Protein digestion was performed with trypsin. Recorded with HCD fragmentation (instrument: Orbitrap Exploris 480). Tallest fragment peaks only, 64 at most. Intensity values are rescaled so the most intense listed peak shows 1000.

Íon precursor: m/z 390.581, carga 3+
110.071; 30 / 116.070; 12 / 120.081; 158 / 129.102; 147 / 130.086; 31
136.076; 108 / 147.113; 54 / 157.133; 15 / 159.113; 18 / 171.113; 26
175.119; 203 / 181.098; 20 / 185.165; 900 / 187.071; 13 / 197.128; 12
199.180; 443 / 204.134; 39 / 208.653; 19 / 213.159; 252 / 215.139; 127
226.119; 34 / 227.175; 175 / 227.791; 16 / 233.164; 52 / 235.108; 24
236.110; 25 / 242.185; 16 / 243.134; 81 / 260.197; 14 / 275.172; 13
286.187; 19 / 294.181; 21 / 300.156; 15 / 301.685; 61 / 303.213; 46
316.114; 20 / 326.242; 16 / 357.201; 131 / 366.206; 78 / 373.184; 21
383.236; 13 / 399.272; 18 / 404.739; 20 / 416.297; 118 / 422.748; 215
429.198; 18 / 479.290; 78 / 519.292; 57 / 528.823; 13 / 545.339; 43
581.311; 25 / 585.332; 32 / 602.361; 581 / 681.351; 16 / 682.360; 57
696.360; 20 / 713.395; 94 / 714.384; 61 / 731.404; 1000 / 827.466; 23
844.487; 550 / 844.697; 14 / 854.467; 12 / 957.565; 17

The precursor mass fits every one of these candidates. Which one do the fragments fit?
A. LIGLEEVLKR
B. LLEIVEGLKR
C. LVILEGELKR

C

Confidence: 99%
Annotated peaks:
  175.119 y_1 +R
  303.213 y_2 +K
  416.297 y_3 +L
  208.653 y_3^2
  545.339 y_4 +E
  602.361 y_5 +G
  301.685 y_5^2
  731.404 y_6 +E
  366.206 y_6^2
  844.487 y_7 +L
  422.748 y_7^2
  957.565 y_8 +I
  479.290 y_8^2
  528.823 y_9^2 +V
  213.159 b_2 +LV
  326.242 b_3 +I
  286.187 y_2-NH3
  399.272 y_3-NH3
  585.332 y_5-NH3
  713.395 y_6-H2O
  714.384 y_6-NH3
  357.201 y_6-H2O^2
  827.466 y_7-NH3
  185.165 a_2
  187.071 internal EG
  199.180 internal IL-CO
  215.139 internal LE-CO
  227.175 internal IL
  242.185 internal LK
  243.134 internal LE
  300.156 internal LEG
  316.114 internal EGE
  429.198 internal LEGE